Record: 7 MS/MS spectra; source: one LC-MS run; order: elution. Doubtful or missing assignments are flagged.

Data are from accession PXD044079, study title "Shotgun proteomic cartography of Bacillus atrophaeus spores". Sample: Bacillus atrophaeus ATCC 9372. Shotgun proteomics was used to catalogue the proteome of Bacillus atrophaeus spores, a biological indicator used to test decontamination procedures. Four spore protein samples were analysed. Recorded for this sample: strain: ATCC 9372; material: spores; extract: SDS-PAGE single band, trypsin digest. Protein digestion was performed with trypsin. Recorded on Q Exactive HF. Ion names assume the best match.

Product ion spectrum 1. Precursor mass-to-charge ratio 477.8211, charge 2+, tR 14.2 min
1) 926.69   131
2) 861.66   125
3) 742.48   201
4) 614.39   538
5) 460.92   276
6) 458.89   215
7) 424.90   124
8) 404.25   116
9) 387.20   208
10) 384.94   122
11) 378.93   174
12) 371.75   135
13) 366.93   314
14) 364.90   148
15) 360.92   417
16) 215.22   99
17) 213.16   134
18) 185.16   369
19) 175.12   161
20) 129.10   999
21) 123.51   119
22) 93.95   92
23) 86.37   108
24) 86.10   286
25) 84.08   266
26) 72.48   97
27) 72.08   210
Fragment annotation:
y3 +KEK: 404.25
y5 +PL: 614.39
y6 +K: 742.48
y6^2: 371.75
b2 +VI: 213.16
y1-H2O: 129.10
a2: 185.16
imm V: 72.08
imm K-NH3: 84.08
imm L/I: 86.10
Best hit: VIKPLKEK - strong, 90%
Formula: C45H83N11O11; Theoretical neutral mass: 953.6274 Da; Mass error: +0.3 ppm; Matched intensity: 53%; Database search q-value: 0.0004

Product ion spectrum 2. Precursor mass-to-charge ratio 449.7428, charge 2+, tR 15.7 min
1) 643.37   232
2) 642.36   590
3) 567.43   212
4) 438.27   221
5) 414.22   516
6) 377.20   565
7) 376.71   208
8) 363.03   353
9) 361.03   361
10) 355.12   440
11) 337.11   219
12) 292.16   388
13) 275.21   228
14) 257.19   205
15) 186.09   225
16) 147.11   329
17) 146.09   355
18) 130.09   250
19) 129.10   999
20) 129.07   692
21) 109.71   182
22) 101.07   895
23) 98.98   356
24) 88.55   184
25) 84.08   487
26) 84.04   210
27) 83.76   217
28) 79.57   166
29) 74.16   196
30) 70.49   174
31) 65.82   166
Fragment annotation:
y1 +K: 147.11
y2 +K: 275.21
y3 +Y: 438.27
y5 +GF: 642.36
y7^2 +GQ: 414.22
b2 +AG: 129.07
y1-H2O: 129.10
y1-NH3: 130.09
y2-H2O: 257.19
y6-NH3^2: 377.20
a2: 101.07
imm Q-NH3: 84.04
imm K-NH3: 84.08
Best hit: AGQGFYKK - very strong, 99%
Formula: C42H63N11O11; Theoretical neutral mass: 897.4709 Da; Mass error: +0.2 ppm; Matched intensity: 57%; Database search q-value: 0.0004

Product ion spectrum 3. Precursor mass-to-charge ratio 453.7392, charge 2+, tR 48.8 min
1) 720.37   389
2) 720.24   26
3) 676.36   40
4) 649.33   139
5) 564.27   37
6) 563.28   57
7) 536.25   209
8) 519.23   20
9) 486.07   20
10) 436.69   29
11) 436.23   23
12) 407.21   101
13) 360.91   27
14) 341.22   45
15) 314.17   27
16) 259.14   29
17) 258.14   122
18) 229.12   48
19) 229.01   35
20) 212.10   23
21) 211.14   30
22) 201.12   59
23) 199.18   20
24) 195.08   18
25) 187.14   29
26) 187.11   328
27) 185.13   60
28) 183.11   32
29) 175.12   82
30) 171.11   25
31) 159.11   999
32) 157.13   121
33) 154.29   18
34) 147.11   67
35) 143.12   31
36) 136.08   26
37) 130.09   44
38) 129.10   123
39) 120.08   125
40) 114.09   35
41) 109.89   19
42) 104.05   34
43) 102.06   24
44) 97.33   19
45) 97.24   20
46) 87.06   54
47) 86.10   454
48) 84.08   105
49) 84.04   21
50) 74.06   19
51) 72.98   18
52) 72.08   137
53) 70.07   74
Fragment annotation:
y1 +R: 175.12
y3 +MT: 407.21
y4 +E: 536.25
y5 +I: 649.33
y6 +A: 720.37
b2 +SV: 187.11
b3 +A: 258.14
y2-NH3: 259.14
a2: 159.11
int. VA-CO: 143.12
int. AI-CO: 157.13
int. VA: 171.11
int. AI: 185.13
int. AIE: 314.17
imm V: 72.08
imm T: 74.06
imm E-H2O: 84.04
imm L/I: 86.10
imm E: 102.06
imm M: 104.05
Best hit: SVAIEMTR - very strong, 99%
Formula: C37H67N11O13S; Theoretical neutral mass: 905.4641 Da; Mass error: -0.2 ppm; Matched intensity: 71%; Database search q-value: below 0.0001

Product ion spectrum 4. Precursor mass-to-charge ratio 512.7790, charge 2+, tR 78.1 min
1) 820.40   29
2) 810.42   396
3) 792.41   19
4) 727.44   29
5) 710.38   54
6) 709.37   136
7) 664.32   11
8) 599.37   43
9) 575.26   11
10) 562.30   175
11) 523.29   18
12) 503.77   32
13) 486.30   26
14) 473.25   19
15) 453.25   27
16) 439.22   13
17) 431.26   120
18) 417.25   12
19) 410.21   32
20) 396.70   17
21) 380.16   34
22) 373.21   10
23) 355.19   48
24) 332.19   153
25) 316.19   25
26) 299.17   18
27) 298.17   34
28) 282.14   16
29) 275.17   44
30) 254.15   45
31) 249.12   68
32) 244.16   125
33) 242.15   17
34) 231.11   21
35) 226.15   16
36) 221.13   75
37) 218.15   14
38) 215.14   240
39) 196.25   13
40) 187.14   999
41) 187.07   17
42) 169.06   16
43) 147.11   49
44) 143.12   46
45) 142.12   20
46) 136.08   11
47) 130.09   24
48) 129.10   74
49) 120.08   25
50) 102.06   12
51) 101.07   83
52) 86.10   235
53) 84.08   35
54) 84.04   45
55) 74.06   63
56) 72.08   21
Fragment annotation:
y1 +K: 147.11
y2 +A: 218.15
y3 +G: 275.17
y4 +G: 332.19
y5 +V: 431.26
y6 +M: 562.30
y7 +F: 709.37
y8 +T: 810.42
b2 +TL: 215.14
b3 +T: 316.19
y1-H2O: 129.10
y1-NH3: 130.09
y8-H2O: 792.41
y8-H2O^2: 396.70
y9-H2O^2: 453.25
b3-H2O: 298.17
a1: 74.06
a2: 187.14
p-H2O^2: 503.77
int. TF-CO: 221.13
int. TF-H2O: 231.11
int. TF: 249.12
int. TFM: 380.16
imm V: 72.08
imm K-NH3: 84.08
imm L/I: 86.10
imm F: 120.08
Best hit: TLTFMVGGAK - very strong, 99%
Formula: C46H77N11O13S; Theoretical neutral mass: 1023.5423 Da; Mass error: +1.1 ppm; Matched intensity: 79%; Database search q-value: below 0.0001

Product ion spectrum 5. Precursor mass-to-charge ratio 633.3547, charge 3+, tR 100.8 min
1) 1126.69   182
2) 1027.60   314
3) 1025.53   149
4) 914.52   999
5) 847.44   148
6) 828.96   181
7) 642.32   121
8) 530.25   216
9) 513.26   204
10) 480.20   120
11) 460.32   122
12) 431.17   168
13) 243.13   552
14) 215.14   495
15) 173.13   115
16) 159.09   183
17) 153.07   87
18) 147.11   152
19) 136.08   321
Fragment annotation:
y1 +K: 147.11
y4 +LSL: 460.32
y8: 914.52
y9 +I: 1027.60
y10 +V: 1126.69
b2 +LE: 243.13
a2: 215.14
int. EVDS: 431.17
Best hit: LEVDSDLVIPNKDLSLK - strong, 90%
Formula: C84H144N20O29; Theoretical neutral mass: 1897.0408 Da; Mass error: +0.8 ppm; Matched intensity: 62%; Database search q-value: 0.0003

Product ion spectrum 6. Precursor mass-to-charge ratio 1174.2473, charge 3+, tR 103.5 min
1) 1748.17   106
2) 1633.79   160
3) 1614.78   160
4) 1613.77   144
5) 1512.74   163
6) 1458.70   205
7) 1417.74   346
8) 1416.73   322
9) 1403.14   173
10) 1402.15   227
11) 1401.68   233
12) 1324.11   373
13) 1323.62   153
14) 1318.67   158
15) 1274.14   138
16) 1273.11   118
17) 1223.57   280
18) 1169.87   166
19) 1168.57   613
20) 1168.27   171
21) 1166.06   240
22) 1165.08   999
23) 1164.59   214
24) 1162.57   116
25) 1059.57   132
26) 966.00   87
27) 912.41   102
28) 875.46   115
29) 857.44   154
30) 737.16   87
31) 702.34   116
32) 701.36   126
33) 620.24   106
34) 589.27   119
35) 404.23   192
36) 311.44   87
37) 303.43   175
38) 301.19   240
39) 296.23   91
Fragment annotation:
y13: 1318.67
y15 +GH: 1512.74
y24^2: 1223.57
y25^2 +V: 1273.11
y26^2 +T: 1323.62
y28^2 +GV: 1401.68
b3 +QKF: 404.23
b8: 875.46
b23^2: 1166.06
b5-NH3: 589.27
b6-H2O: 701.36
b6-NH3: 702.34
b8-H2O: 857.44
p-NH3^3: 1168.57
y26^2 isotope: 1324.11
Best hit: QKFSDLGVTVTEDDTTAVTGHGAGNLIC(cam)TLNGTK - weak, 60%

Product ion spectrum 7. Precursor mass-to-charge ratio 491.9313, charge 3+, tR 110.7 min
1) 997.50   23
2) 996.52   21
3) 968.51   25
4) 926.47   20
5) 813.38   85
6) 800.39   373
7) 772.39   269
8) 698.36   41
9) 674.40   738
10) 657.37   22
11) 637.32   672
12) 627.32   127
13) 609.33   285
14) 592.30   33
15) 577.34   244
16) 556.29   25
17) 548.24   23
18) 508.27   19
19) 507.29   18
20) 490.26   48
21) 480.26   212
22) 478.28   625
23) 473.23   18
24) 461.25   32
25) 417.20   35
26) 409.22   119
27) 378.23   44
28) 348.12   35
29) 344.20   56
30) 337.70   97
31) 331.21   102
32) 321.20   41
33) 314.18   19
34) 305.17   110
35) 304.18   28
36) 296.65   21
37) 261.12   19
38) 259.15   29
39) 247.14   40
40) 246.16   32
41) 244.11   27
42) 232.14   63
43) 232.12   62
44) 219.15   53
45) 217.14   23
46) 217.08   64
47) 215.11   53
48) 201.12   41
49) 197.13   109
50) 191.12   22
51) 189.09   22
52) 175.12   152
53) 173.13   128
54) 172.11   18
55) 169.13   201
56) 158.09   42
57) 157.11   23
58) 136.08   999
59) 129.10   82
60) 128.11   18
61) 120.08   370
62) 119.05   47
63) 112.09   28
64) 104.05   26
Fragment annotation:
y1 +R: 175.12
y2 +G: 232.14
y3 +V: 331.21
y4 +F: 478.28
y5 +V: 577.34
y6 +P: 674.40
y6^2: 337.70
b2 +RF: 304.18
b3 +W: 490.26
b4 +F: 637.32
b5 +Y: 800.39
y1-H2O: 157.11
y1-NH3: 158.09
y2-NH3: 215.11
y3-NH3: 314.18
y4-NH3: 461.25
y6-NH3: 657.37
b3-NH3: 473.23
a4: 609.33
a5: 772.39
int. PV-CO: 169.13
int. PV: 197.13
int. VF-CO: 219.15
int. VF: 247.14
int. YP: 261.12
int. PVF: 344.20
imm R-NH3: 112.09
imm F: 120.08
imm Y: 136.08
Best hit: RFWFYPVFVGR - very strong, 99%
Formula: C76H100N18O13; Theoretical neutral mass: 1472.7717 Da; Mass error: +0.2 ppm; Matched intensity: 77%; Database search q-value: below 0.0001
Apparently also in the isolation window: TVSEMIDAFAYAR (3+, m/z 491.91): b2 201.12, y2 246.16, y3 409.22, b4 417.20, y4 480.26, b5 548.24, y5 627.32, y6 698.36, y7 813.38, y8 926.47